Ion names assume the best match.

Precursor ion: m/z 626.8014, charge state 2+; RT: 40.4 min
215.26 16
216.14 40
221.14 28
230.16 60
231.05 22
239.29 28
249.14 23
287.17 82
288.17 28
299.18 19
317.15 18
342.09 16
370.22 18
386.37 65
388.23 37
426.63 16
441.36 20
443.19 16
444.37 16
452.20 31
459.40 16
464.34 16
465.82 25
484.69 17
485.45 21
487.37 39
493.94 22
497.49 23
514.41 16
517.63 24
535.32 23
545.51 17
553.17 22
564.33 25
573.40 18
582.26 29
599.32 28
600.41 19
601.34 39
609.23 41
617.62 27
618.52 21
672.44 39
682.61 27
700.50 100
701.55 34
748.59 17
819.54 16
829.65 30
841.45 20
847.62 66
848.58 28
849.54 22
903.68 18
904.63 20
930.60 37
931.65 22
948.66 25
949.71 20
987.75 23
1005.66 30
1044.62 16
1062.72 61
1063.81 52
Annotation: 249.14 b2 +TF, 386.37 b3 +H, 487.37 b4 +T, 601.34 b6 +GG, 700.50 b7 +V, 847.62 b8 +F, 948.66 b9 +T, 1005.66 b10 +G, 1062.72 b11 +G, 930.60 b9-H2O, 1044.62 b11-H2O, 459.40 a4, 819.54 a8, 573.40 a6 or b12-H2O^2+, 701.55 b7 M+1, 848.58 b8 M+1, 931.65 b9-H2O M+1, 1063.81 b11 M+1
Candidate peptides:
#1 TFHTGGVFTGGTA [firm]
Mods: none
Chemical formula: C56H81N15O18
Theoretical neutral mass: 1251.5884 Da
Precursor mass error: -0.1 ppm
Explained intensity: 37%
Bond coverage: 9 of 12
Protein match: DNA-directed RNA polymerase subunit beta'' (rpoC2, P56764)
Protein's organism: Arabidopsis thaliana
Measured neutral mass: 1251.588 Da
Termini: one end was not made by the enzyme
Stretches of unproven order: T1-F2, T12-A13

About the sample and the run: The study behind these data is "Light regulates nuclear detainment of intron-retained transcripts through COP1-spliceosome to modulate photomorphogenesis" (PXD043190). Organism: Arabidopsis thaliana. Sample details: genotype: DCS4 overexpression (Flag tag); treatment: immunoprecipitation bait DCS4 (Flag tag). Protein cleavage by trypsin. Measured on Orbitrap Fusion (HCD). Fragment tolerance: 0.5 m/z.